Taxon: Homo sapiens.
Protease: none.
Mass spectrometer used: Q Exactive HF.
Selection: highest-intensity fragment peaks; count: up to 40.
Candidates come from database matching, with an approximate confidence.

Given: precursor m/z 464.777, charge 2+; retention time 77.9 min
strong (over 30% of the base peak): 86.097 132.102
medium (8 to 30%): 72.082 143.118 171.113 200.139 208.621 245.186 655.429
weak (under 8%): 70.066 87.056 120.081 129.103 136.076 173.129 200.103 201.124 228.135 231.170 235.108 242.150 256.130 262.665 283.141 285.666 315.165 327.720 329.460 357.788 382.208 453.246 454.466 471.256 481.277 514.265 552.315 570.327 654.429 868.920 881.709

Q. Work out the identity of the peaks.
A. y1 (132.102), y2 (245.186), b2 (171.113), b3 (242.150), b5 (471.256), b6 (570.327), b5-H2O (453.246), b6-H2O (552.315), a2 (143.118), int. TV-CO (173.129), int. AQ (200.103), int. NL-CO (200.139), int. TV (201.124), int. NL (228.135), int. TVN (315.165), imm V (72.082), imm L/I (86.097), imm N (87.056)

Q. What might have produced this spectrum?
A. AVAQTVNLL
ID confidence: secure

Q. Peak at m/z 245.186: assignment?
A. The peak at m/z 245.186 is assigned to y2, which represents the last 2 residues (LL), charge 1+.